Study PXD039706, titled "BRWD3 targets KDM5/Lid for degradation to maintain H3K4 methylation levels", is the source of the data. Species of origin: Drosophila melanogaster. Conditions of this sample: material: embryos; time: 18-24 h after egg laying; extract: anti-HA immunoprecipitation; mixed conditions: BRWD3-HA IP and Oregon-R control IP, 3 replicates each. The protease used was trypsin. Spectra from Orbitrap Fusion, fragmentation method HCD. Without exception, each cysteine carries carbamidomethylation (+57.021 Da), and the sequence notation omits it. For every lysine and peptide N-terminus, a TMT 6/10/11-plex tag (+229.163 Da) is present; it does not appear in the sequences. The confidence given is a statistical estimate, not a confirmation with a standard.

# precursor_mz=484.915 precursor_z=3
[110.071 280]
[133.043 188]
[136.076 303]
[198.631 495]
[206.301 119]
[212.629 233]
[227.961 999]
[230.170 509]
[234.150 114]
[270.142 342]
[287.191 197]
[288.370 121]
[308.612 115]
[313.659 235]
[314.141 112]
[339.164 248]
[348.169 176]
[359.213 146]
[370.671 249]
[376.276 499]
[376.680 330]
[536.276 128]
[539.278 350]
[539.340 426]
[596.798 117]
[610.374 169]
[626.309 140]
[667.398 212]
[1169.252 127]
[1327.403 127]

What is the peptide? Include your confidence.
GHDSCGAYK 99%

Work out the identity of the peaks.
intact tag (230.170), y1 (376.276), y2 (539.340), b3 (539.278), b3++ (270.142), imm(Y) (136.076), imm(H) (110.071), b4++ (313.659), b2++ (212.629), y4 (667.398), b1 (287.191), imm(C(cam)) (133.043), y3 (610.374), b4 (626.309)

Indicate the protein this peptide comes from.
RE13953p (CG6583, Q8SZ82), residues 35 to 43 (not unique: other genes encoding it, 1).

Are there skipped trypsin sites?
Zero.

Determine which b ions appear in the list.
b1, b2, b3 and b4.